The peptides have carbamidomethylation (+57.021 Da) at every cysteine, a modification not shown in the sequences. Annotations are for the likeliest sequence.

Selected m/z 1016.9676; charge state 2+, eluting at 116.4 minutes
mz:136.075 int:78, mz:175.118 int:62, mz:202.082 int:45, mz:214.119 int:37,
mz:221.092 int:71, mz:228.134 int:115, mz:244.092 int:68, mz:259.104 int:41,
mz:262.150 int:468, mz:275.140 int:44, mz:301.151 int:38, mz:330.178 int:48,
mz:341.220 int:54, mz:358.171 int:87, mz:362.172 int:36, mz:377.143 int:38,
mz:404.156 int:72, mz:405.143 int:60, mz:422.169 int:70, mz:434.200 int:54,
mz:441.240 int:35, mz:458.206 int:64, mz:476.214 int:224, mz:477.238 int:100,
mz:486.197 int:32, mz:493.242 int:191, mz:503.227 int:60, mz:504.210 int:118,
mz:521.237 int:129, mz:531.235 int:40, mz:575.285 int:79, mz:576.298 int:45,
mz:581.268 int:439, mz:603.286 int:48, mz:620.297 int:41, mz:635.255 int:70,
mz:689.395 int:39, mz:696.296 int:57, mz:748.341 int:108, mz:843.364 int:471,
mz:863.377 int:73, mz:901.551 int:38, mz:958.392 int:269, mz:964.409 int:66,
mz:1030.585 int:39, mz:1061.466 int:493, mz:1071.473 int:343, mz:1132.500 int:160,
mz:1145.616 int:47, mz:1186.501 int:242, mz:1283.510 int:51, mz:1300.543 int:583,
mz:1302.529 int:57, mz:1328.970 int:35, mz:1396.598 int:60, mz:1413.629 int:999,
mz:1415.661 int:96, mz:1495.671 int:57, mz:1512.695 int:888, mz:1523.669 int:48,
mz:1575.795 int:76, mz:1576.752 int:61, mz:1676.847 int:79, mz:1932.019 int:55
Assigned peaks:
m/z 175.118: y1 +R
m/z 262.150: y2 +S
m/z 434.200: y4 +GD
m/z 581.268: y5 +F
m/z 696.296: y6 +D
m/z 843.364: y7 +F
m/z 958.392: y8 +D
m/z 1071.473: y9 +I
m/z 1186.501: y10 +D
m/z 1300.543: y11 +N
m/z 1413.629: y12 +L
m/z 1512.695: y13 +V
m/z 221.092: b2 +YG
m/z 422.169: b4 +SN
m/z 521.237: b5 +V
m/z 1283.510: y11-17
m/z 1396.598: y12-17
m/z 1495.671: y13-17
m/z 748.341: y13-17(2+)
m/z 404.156: b4-18
m/z 405.143: b4-17
m/z 503.227: b5-18
m/z 504.210: b5-17
m/z 493.242: a5
m/z 202.082: internal SN
m/z 214.119: internal NV
m/z 228.134: internal LN
m/z 259.104: internal GSN
m/z 301.151: internal SNV
m/z 358.171: internal GSNV
m/z 136.075: imm Y
Proposed peptide: YGSNVVLNDIDFDFGDSR (99%)
Mods: none; Chemical formula: C89H129N23O32; Error: +1.6 ppm; Explained intensity: 72%; Cleavages seen: 14 of 17; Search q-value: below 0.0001; Precursor neutral mass: 2031.921 Da; Order not fixed by the main ion series: Y1-G2, S3-N4, G15-D16

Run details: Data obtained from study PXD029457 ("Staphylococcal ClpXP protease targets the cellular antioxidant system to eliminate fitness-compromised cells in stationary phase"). Source species: Staphylococcus aureus. Digested with trypsin. What were the spectra measured on? Orbitrap Fusion Lumos.